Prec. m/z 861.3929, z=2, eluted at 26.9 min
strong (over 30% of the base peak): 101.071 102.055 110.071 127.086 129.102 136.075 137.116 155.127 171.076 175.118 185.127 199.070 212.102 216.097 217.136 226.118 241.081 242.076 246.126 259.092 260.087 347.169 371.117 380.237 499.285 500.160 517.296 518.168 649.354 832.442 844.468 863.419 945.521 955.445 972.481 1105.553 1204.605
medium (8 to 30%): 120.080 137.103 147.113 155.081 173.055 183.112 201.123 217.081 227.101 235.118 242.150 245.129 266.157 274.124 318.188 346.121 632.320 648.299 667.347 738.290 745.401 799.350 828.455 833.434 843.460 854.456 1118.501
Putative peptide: DGSEEVC[Carbamidomethyl]LSIDHPQK[Label:13C(6)15N(2)]
Est. probability: 0.90
Modified residues: carbamidomethylation on C7 and a heavy SILAC label on K15 | Elemental formula: C64[13C]6H112N18[15N]2O28S | Theoretical neutral mass: 1720.7818 Da | Matched intensity: 41% | Backbone bonds with an ion: 11 of 14 | Precursor neutral mass: 1720.771 Da | Residues whose order the peaks leave open: D1-G2, P13-Q14
Fragment ions: {"y1": 155.127, "y3": 380.237, "y4": 517.296, "y5": 632.320, "y6": 745.401, "y7": 832.442, "y8": 945.521, "y9": 1105.553, "b2": 173.055, "b3": 260.087, "b5": 518.168, "y1-H2O": 137.116, "y2-NH3": 266.157, "y4-H2O": 499.285, "b3-H2O": 242.076, "b4-H2O": 371.117, "b5-H2O": 500.160, "SEE internal": 346.121, "immonium Q": 101.071, "immonium E": 102.055, "immonium H": 110.071}

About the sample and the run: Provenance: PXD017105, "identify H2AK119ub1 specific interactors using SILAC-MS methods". The biological material was derived from Homo sapiens. Recorded for this sample: strain: HEK293T; material: nuclear extract pull-down; extract: mononucleosome pull-down, in-gel digest; bait: H2AK119ub1 mononucleosome and unmodified H2A mononucleosome mixed. The proteins had been digested by trypsin. Fragmentation was carried out by HCD, with Q Exactive as the instrument.